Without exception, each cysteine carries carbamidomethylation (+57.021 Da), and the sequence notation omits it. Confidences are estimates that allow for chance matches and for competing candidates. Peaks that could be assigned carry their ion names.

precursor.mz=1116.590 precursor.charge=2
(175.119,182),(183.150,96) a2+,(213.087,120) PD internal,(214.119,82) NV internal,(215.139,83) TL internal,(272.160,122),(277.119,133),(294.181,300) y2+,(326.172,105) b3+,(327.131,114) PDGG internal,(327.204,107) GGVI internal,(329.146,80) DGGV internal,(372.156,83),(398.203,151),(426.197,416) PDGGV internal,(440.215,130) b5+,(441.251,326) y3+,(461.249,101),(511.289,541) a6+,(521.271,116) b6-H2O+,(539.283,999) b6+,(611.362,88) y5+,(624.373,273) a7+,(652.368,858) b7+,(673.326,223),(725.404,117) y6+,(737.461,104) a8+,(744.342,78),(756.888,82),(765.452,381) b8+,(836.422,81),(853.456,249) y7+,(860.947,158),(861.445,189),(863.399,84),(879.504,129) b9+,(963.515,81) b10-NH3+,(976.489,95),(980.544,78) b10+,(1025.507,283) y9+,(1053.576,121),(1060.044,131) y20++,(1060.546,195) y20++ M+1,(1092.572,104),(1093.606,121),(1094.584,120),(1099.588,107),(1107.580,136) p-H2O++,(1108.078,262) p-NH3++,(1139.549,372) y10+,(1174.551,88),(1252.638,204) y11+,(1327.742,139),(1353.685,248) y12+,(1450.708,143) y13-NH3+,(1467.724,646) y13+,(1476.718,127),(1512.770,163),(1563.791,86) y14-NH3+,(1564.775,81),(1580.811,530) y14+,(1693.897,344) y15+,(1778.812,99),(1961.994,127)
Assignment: LPDGGVIINTLNGDQNVAFFK
Est. probability: 99%
Modified residues: none | Explained intensity: 75% | Cleavages seen: 15 of 20 | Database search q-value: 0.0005 | Observed mass: 2231.165 Da | Termini: one end was not made by the enzyme | Stretches of unproven order: P2-D3, G13-D14, V17-A18, F20-K21

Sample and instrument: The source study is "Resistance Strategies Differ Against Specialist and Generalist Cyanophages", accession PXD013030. Experimental condition: organism: Synechococcus; treatment: cyanophage infection. The digestion used trypsin. Spectra were recorded on Q Exactive using HCD fragmentation.